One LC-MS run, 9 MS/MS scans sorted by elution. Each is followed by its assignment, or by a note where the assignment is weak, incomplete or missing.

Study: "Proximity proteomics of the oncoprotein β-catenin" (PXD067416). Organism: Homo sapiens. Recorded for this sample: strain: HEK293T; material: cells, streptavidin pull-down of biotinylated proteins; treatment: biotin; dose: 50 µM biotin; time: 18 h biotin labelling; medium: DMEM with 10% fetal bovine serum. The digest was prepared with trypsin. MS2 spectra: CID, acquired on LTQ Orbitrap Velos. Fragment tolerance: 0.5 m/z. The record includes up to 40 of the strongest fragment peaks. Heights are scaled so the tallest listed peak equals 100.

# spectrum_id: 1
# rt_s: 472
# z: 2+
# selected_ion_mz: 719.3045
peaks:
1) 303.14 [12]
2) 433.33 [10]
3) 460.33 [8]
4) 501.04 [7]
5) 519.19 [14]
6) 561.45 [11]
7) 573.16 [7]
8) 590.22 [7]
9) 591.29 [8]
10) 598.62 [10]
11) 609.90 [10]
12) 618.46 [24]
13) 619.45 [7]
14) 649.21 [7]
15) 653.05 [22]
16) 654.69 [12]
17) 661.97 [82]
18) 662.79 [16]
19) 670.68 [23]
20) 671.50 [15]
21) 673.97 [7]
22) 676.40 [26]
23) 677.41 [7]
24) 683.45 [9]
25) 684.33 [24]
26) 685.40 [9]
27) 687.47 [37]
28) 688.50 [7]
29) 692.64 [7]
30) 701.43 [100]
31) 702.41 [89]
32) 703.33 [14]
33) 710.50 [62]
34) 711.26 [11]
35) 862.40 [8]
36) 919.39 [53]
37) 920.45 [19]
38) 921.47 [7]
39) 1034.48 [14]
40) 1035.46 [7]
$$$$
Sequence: N[+0.9840]SNSDGGEGGEGTKK (fair); or NSN[+0.9840]SDGGEGGEGTKK (speculative)
Localization is not certain.
Protein match: ADP-ribosylation factor GTPase-activating protein 1 (ARFGAP1, Q8N6T3)
Residues: 375-389
Assignments, assuming the first: 433.33 y4, 460.33 y10++, 501.04 b5-H2O, 519.19 b5, 561.45 y12++, 618.46 y13++, 661.97 y14++, 676.40 y7, 677.41 y7 isotope, 710.50 precursor-H2O++, 862.40 y9, 919.39 y10, 920.45 y10 isotope, 1034.48 y11, 1035.46 y11 isotope

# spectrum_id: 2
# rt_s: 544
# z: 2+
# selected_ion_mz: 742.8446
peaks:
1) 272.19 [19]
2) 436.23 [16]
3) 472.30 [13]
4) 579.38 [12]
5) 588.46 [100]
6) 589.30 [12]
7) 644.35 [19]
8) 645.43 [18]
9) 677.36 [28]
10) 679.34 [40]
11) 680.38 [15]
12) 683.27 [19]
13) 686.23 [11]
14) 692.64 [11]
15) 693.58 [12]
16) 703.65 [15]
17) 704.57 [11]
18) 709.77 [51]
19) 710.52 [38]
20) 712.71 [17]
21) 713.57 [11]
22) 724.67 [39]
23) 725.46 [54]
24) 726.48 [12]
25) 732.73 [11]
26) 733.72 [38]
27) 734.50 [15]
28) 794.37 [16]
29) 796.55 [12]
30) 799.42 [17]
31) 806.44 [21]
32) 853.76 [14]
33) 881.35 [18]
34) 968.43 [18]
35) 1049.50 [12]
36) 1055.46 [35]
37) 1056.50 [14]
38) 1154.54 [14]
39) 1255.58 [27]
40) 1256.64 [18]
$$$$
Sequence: TKTVSSSN[+0.9840]GGESSSR (firm)
Elemental formula: C56H97N19O28
Precursor mass error: -0.3 ppm
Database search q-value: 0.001
Protein match: PEST proteolytic signal-containing nuclear protein (PCNP, Q8WW12)
Residues: 33-47
Assignments: 436.23 y4, 679.34 y7, 680.38 y7 isotope, 692.64 y14++, 733.72 precursor-H2O++, 794.37 y8, 806.44 b8, 881.35 y9, 968.43 y10, 1049.50 b11, 1055.46 y11, 1056.50 y11 isotope, 1154.54 y12, 1255.58 y13, 1256.64 y13 isotope

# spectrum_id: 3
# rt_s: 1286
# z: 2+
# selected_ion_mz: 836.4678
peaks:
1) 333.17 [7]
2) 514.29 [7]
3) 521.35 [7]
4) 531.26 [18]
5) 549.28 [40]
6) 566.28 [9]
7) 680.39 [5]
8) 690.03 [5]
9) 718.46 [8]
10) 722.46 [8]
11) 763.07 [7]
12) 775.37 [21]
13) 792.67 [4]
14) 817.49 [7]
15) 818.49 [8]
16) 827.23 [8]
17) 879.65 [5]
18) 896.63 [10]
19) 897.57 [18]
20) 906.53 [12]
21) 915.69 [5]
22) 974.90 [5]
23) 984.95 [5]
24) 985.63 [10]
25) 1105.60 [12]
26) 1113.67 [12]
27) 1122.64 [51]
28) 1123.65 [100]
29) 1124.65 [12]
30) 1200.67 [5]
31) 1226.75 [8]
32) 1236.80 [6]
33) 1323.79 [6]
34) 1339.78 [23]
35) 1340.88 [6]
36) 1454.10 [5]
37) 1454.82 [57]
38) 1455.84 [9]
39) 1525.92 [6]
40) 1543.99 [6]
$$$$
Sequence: none found

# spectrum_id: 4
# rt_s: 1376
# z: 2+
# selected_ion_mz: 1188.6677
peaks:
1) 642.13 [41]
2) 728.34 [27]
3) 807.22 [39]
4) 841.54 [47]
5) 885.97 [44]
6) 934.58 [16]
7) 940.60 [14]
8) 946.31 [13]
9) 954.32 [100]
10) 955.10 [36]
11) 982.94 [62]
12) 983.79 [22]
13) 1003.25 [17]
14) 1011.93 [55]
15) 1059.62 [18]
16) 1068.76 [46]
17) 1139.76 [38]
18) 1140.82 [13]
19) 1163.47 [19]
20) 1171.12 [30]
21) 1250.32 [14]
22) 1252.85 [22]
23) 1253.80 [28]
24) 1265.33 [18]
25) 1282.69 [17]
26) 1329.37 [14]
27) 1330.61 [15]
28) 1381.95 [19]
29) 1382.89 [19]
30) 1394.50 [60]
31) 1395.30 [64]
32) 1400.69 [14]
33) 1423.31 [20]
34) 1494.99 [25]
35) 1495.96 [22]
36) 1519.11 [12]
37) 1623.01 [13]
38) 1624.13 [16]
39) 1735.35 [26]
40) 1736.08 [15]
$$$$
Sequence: LQLN[+0.9840]GNLQLELAQVLAQERPK (fair); or LQLNGN[+0.9840]LQLELAQVLAQERPK (speculative)
Localization is not certain.
Protein match: Fatty acid synthase (FASN, P49327)
Residues: 1188-1208
Assignments, assuming the first: 841.54 y7, 940.60 y8, 954.32 y17++, 1011.93 y18++, 1068.76 y9, 1139.76 y10, 1140.82 y10 isotope, 1252.85 y11, 1381.95 y12, 1382.89 y12 isotope, 1494.99 y13, 1495.96 y13 isotope, 1623.01 y14, 1736.08 y15

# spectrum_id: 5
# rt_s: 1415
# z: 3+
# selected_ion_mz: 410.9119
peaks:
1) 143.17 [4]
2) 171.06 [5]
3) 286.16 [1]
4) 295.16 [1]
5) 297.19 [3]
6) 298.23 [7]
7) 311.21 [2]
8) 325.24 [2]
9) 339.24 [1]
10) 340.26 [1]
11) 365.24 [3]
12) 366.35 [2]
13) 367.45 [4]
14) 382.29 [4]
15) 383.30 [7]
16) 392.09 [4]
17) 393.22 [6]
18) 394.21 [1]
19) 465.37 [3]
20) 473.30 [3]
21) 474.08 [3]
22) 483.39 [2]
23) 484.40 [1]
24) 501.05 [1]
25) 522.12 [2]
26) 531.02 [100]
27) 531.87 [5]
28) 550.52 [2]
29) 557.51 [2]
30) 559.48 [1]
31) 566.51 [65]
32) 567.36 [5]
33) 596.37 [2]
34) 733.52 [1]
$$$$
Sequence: VADLVHILTHL (firm)
Elemental formula: C57H95N15O15
Precursor mass error: +0.5 ppm
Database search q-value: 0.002
Protein match: Interleukin-1 receptor-associated kinase 1 (IRAK1, P51617)
Residues: 80-90
Assignments: 143.17 a2, 171.06 b2, 465.37 y4-H2O, 531.02 y9++, 566.51 y10++

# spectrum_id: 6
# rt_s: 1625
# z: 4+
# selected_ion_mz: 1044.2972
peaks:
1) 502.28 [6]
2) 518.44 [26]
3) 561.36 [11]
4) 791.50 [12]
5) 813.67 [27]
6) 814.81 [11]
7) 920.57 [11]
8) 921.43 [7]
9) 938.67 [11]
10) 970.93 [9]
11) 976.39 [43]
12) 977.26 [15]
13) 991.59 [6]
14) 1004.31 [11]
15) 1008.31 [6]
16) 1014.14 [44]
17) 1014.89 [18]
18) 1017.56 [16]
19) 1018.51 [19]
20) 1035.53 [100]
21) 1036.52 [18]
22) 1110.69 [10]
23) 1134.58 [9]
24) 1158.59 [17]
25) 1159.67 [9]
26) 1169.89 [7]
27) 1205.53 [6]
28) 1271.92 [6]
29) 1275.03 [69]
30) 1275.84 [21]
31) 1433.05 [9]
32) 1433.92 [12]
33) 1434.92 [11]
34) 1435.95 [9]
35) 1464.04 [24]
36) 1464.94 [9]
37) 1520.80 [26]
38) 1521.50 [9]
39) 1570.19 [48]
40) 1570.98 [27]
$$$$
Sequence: DN[+0.9840]KIPSDLLDKEFLPILQEEPLPPLALVPFTEEEQR (tentative); or DNKIPSDLLDKEFLPILQ[+0.9840]EEPLPPLALVPFTEEEQR (speculative)
Localization is not certain.
Assignments, assuming the first: 518.44 y8++, 561.36 y4, 791.50 y6, 813.67 y14++, 920.57 b16++ or y7-H2O, 938.67 y7, 1017.56 y8-H2O, 1018.51 y8-NH3, 1035.53 y8, 1036.52 y8 isotope, 1134.58 y9, 1205.53 b32+++, 1275.03 b22++, 1520.80 b27++, 1570.19 b28++

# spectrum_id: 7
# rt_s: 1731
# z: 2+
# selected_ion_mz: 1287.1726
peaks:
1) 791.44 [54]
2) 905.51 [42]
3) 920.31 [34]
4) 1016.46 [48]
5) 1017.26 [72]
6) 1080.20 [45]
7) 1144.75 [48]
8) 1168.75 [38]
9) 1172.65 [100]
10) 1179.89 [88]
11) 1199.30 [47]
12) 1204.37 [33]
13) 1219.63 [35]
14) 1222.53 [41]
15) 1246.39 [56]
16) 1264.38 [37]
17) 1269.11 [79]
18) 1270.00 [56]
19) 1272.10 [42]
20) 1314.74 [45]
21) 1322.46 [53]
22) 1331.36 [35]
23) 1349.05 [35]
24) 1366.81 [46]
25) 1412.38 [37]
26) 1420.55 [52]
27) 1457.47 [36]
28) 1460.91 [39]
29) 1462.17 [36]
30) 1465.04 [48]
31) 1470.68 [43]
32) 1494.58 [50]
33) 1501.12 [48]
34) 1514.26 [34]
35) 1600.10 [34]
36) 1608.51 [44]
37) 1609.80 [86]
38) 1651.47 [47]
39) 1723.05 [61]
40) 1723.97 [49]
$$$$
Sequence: LLTAPELILDQWFQ[+0.9840]LSSSGPNSR (speculative); or LLTAPELILDQWFQLSSSGPN[+0.9840]SR (speculative); or LLTAPELILDQ[+0.9840]WFQLSSSGPNSR (speculative); or LLTAPELILDQWFQLSSSGPNSR picked at isotope +1 (speculative)
Assignments, assuming the first: 791.44 y8, 1366.81 y12, 1494.58 y13, 1609.80 y14, 1723.05 y15, 1723.97 y15 isotope

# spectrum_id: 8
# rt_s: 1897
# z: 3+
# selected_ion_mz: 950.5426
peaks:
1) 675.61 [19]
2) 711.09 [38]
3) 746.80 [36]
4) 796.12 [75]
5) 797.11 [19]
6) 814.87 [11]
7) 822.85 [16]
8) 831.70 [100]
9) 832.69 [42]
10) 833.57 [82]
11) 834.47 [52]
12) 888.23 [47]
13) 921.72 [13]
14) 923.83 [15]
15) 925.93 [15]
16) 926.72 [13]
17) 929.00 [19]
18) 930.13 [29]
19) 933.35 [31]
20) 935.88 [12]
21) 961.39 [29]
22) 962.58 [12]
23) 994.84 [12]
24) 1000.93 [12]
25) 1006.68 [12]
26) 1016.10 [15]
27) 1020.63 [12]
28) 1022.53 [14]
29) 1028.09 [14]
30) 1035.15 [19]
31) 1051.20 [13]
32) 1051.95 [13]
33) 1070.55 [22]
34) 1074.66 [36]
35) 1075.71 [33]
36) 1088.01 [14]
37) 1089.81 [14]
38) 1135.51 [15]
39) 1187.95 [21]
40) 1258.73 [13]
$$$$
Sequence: ALGSVGPVDLLVNNAAVALLQPFLEVTK picked at isotope +1 (fair); or ALGSVGPVDLLVN[+0.9840]NAAVALLQPFLEVTK (speculative); or ALGSVGPVDLLVNN[+0.9840]AAVALLQPFLEVTK (speculative)
Protein match: L-xylulose reductase (DCXR, Q7Z4W1)
Residues: 70-97
Assignments, assuming the first: 675.61 b14++, 711.09 b15++, 746.80 b16++, 796.12 b17++, 831.70 b18++, 833.57 y7, 834.47 y7 isotope, 888.23 b19++, 961.39 y8, 962.58 y8 isotope, 1022.53 b11, 1074.66 y9, 1258.73 y11

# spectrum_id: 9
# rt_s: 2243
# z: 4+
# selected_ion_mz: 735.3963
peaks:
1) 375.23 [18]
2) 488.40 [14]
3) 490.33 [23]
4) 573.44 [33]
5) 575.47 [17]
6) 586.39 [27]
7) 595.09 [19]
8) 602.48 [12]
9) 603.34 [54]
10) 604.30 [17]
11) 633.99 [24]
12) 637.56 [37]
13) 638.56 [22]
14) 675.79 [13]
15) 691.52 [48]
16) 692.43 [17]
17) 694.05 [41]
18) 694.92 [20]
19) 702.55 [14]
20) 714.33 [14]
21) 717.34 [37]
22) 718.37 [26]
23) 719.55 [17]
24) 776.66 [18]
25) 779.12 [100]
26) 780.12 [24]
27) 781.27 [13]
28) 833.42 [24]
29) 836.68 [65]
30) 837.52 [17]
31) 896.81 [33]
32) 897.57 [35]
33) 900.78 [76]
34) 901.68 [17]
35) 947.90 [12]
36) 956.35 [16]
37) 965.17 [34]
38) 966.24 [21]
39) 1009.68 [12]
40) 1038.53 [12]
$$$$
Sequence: GIDKQGALLLEQ[+0.9840]DGIIKPWMGGEISLR (speculative)
Assignments: 375.23 y3, 488.40 y4, 573.44 y10++, 637.56 y11++, 694.05 y12++, 714.33 y7-NH3, 779.12 y14++, 833.42 b16++, 836.68 y15++, 897.57 b17++, 900.78 y16++, 1009.68 b10